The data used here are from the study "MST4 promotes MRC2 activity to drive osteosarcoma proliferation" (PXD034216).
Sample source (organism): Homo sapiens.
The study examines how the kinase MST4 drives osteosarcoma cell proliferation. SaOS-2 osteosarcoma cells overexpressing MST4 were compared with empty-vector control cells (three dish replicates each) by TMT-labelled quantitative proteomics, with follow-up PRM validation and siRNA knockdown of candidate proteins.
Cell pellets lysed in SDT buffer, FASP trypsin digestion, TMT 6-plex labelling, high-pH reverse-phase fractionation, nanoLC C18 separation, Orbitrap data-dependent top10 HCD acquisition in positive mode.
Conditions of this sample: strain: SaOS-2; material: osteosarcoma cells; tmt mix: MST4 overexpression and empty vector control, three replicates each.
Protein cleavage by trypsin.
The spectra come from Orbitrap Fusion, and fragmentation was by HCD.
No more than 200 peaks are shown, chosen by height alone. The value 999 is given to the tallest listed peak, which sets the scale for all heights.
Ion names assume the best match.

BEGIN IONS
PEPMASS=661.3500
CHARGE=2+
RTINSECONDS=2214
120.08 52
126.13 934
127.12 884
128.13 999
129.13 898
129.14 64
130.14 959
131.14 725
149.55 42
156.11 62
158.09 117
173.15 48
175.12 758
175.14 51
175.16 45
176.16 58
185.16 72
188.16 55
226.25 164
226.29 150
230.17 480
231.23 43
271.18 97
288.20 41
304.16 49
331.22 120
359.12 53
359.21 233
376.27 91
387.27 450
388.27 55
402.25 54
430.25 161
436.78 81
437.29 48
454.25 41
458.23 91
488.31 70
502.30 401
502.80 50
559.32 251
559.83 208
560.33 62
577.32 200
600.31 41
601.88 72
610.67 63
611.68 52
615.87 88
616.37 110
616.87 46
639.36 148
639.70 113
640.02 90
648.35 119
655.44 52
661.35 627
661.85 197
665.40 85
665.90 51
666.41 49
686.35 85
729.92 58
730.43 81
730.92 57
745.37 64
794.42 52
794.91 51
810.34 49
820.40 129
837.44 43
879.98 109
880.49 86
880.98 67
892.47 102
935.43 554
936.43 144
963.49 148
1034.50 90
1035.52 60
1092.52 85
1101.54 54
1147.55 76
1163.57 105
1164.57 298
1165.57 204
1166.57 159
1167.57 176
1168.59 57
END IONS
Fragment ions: 120.08 [immonium F] | 126.13 [reporter ion] | 127.12 [reporter ion] | 128.13 [reporter ion] | 129.13 [reporter ion] | 129.14 [reporter ion] | 130.14 [reporter ion] | 131.14 [reporter ion] | 158.09 [y1-NH3] | 175.12 [y1] | 230.17 [cleaved tag] | 271.18 [y2-NH3] | 288.20 [y2] | 331.22 [a1] | 359.12 [int. AGDD] | 359.21 [b1] | 387.27 [y3] | 388.27 [y3 13C] | 402.25 [a2] | 430.25 [b2] | 502.30 [y4] | 577.32 [b3] | 648.35 [b4] | 661.35 [precursor 2+] | 661.85 [precursor 2+ 13C] | 820.40 [b6] | 935.43 [b7] | 936.43 [b7 13C] | 963.49 [y9] | 1034.50 [b8]
Ranking:
#1 [+229.1629]-EAFAGDDVIR, probability 99%
PTMs: a TMT 6/10/11-plex tag on the N-terminus | Calculated mass: 1320.6877 Da | Error: -1.7 ppm | Matched intensity: 68% | Bond coverage: 8 of 9 | Precursor neutral mass: 1320.685 Da | Residues whose order the peaks leave open: G5-D6